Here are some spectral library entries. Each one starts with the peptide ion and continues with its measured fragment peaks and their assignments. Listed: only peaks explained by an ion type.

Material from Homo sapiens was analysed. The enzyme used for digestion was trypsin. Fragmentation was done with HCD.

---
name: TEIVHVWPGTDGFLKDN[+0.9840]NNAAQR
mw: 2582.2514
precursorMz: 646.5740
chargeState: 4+
masses: [110.0722, 120.0816, 127.0873, 155.0824, 159.0773, 159.0924, 175.1199, 177.1032, 203.1038, 205.0978, 209.1410, 213.0880, 231.0988, 237.1358, 242.1874, 256.1291, 286.1533, 303.1789, 320.1260, 336.2044, 344.1838, 350.2204, 371.1582, 374.2166, 423.2155, 443.2521, 445.2540, 449.2891, 479.2632, 516.2491, 522.2845, 542.2698, 552.3199, 559.2983, 562.3033, 572.7910, 580.3125, 651.3874, 656.3129, 661.3683, 673.3407, 679.3810, 732.3547, 771.3477, 788.3692, 811.3831, 837.4659, 847.4547, 850.9097, 851.4112, 859.9116, 860.4131, 865.4615, 885.3926, 886.3737, 903.3971, 952.9497, 1014.4647, 1031.4924, 1144.5848, 1348.6727]
heights: [373, 307, 81, 225, 77, 634, 388, 82, 988, 88, 282, 80, 920, 699, 182, 149, 172, 214, 207, 373, 224, 819, 499, 637, 186, 88, 974, 368, 85, 242, 143, 131, 138, 900, 246, 108, 446, 117, 153, 191, 999, 875, 85, 188, 920, 99, 108, 80, 147, 172, 185, 269, 373, 90, 151, 891, 103, 120, 437, 165, 119]
ann: ["H immonium", "F immonium", "PG-CO internal", "PG internal", "GT internal", "W immonium", "y1", "GF-CO internal", "a2", "GF internal", "VH-CO internal", "b2-H2O", "b2", "VH internal", "LK internal", "PGT internal", "y2-NH3", "y2", "DGF internal", "VHV internal", "b3", "IVH internal", "PGTD internal", "y3", "HVW internal", "b4", "y4", "IVHV internal", "EIVH internal", "y9^2", "VHVW internal", "y5-NH3", "a5", "y5", "b5-H2O", "y10^2", "b5", "a6", "y6-NH3", "b6-H2O", "y6", "b6", "y13^2", "y7-NH3", "y7", "y15^2", "a7", "b7-H2O", "y16-H2O^2", "y16-H2O^2 M+1", "y16^2", "y16^2 M+1", "b7", "y8-H2O", "y8-NH3", "y8", "y17^2", "y9-NH3", "y9", "y10", "y12"]
Estimated probability: 0.95

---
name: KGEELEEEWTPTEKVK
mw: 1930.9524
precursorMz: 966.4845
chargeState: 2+
masses: [147.1127, 159.0908, 181.0968, 186.1228, 187.0712, 199.1075, 240.1348, 246.1813, 258.1448, 259.0922, 297.1564, 310.1400, 315.1675, 316.1131, 328.1500, 374.2777, 426.1986, 429.2009, 444.2108, 456.2455, 503.3195, 529.2972, 539.2835, 555.3127, 557.2947, 686.3378, 701.4188, 802.4690, 815.3804, 884.9308, 893.4317, 944.4187, 957.4703, 957.9698, 988.5432, 1102.4993, 1117.5759, 1118.5886, 1130.5100, 1213.5461, 1214.5221, 1231.5516, 1246.6385, 1375.6587, 1488.7369, 1558.6790, 1803.8643]
heights: [223, 66, 131, 89, 104, 163, 555, 163, 80, 73, 73, 262, 233, 112, 152, 274, 78, 93, 161, 657, 98, 100, 257, 272, 317, 311, 999, 380, 109, 133, 356, 256, 137, 297, 270, 156, 123, 152, 239, 129, 146, 769, 150, 249, 126, 155, 79]
ann: ["y1", "W immonium", "TP-H2O internal", "b2", "GE internal", "TP internal", "EK-H2O internal", "y2", "EK internal", "EE internal", "b3-H2O", "PTE-H2O internal", "b3", "GEE internal", "PTE internal", "y3", "b4-H2O", "GEEL internal", "b4", "PTEK internal", "y4", "a5", "b5-H2O", "PTEKV internal", "b5", "b6", "y6", "y7", "b7", "b15-NH3^2", "b15^2", "b8", "precursor-H2O^2", "precursor-NH3^2", "y8", "a9", "y9", "y9 M+1", "b9", "b10-H2O", "b10-NH3", "b10", "y10", "y11", "y12", "b13", "y15"]
Estimated probability: 0.99

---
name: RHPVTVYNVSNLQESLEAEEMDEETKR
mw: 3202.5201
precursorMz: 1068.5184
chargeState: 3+
masses: [110.0720, 112.0878, 136.0762, 157.1092, 173.1293, 175.1197, 201.0881, 201.1243, 202.0836, 241.0831, 242.1507, 258.1086, 259.0928, 277.1414, 278.1156, 294.1697, 315.1689, 377.1838, 404.2634, 462.2996, 490.2920, 533.3079, 573.3243, 591.3399, 619.2765, 690.4096, 777.3800, 853.4779, 908.4193, 967.5125, 1037.4650, 1038.5931, 1066.5829, 1135.5989, 1148.4983, 1153.6238, 1166.4963, 1237.5354, 1267.6501, 1348.5934, 1366.5796, 1380.7524, 1479.6749, 1566.6946, 1567.6914]
heights: [135, 53, 346, 86, 287, 683, 54, 79, 173, 79, 73, 113, 108, 123, 309, 630, 89, 95, 628, 316, 725, 388, 266, 171, 88, 999, 520, 548, 629, 616, 782, 341, 645, 168, 168, 272, 580, 812, 305, 102, 502, 158, 124, 110, 169]
ann: ["H immonium", "R-NH3 immonium", "Y immonium", "y1-H2O", "VT-CO internal", "y1", "EA internal", "VT internal", "SN internal", "EE-H2O internal", "LQ internal", "QE internal", "EE internal", "b2-NH3", "YN internal", "b2", "SNL internal", "VYN internal", "y3", "a4", "b4", "y4", "b5-H2O", "b5", "y10^2", "b6", "y6", "b7", "y7", "b8", "y8", "a9", "b9", "b10-H2O", "y9-H2O", "b10", "y9", "y10", "b11", "y11-H2O", "y11", "b12", "y12", "y13", "y13 M+1"]
Estimated probability: 0.99

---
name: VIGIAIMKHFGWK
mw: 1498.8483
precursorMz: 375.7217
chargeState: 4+
masses: [120.0823, 129.1030, 130.0861, 143.1185, 147.1137, 157.1341, 171.1133, 185.1295, 185.1656, 213.1600, 242.1503, 410.8993, 429.9066, 467.2453, 467.6045, 523.7882, 550.7986, 559.3047, 615.8439, 644.3576, 674.3420, 802.4469, 933.4853]
heights: [28, 114, 19, 662, 17, 51, 254, 51, 628, 138, 51, 42, 396, 239, 215, 186, 31, 999, 151, 482, 100, 47, 108]
ann: ["F immonium", "y1-H2O", "y1-NH3", "IG-CO internal", "y1", "IA-CO internal", "IG internal", "IA internal", "a2", "b2", "GIA internal", "y10^3", "y11^3", "y7^2", "y12^3", "y8^2", "y9-NH3^2", "y9^2", "y10^2", "y11^2", "y5", "y6", "y7"]
Estimated probability: 0.99

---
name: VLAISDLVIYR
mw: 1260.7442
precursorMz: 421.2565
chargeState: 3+
masses: [112.0879, 136.0764, 157.1092, 157.1344, 158.0932, 175.1199, 185.1300, 185.1658, 201.1245, 203.0671, 213.1609, 226.1377, 229.1192, 249.1610, 272.1613, 277.1561, 284.1983, 298.1413, 298.2141, 316.1519, 320.1734, 321.1572, 326.2456, 328.1879, 338.1839, 369.2876, 387.1880, 397.2830, 415.2187, 434.2415, 451.2690, 533.3130, 550.3378, 571.3470, 581.3326, 599.3430, 663.4221, 694.4183, 712.4297, 778.4523, 847.4697, 865.4818]
heights: [11, 73, 17, 163, 67, 392, 83, 321, 30, 10, 230, 17, 15, 96, 16, 37, 197, 30, 22, 73, 11, 165, 13, 25, 436, 67, 76, 53, 38, 43, 999, 11, 371, 19, 66, 107, 87, 12, 18, 21, 10, 92]
ann: ["R-NH3 immonium", "Y immonium", "y1-H2O", "LA-CO internal", "y1-NH3", "y1", "LA internal", "a2", "IS internal", "SD internal", "b2", "y3^2", "DL internal", "IY-CO internal", "AIS internal", "IY internal", "b3", "ISD-H2O internal", "LAI internal", "ISD internal", "y2-H2O", "y2-NH3", "LVI internal", "DLV internal", "y2", "a4", "AISD internal", "b4", "SDLV internal", "y3-NH3", "y3", "y4-NH3", "y4", "a6", "b6-H2O", "b6", "y5", "b7-H2O", "b7", "y6", "y7-H2O", "y7"]
Estimated probability: 0.99